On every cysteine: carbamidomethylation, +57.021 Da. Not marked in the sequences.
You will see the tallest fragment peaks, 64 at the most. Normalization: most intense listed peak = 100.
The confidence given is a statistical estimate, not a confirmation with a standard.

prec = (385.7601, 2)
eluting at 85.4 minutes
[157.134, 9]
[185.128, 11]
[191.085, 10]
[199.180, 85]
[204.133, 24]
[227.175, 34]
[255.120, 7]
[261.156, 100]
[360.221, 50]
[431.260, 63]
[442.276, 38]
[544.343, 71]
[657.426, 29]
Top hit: LIIAVNK 50%; or ILIAVGGK 20%; or LLLGGLGK 10%; or IIILNGK 5%
Different peptides fit this precursor.
Observed mass: 769.506 Da
Peak identities under the best match:
mz,ion
261.156,y2
360.221,y3
431.260,y4
544.343,y5
657.426,y6
227.175,b2
199.180,a2
157.134,int. IA-CO
185.128,int. IA

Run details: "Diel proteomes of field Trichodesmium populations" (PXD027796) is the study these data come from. Sample conditions: organism: Trichodesmium; material: colonies of mixed morphology; setting: open ocean surface, subtropical Atlantic; extract: SDS protein extract, tryptic digest. Proteins were proteolysed with trypsin. Measurements were performed with Q Exactive HF as the instrument.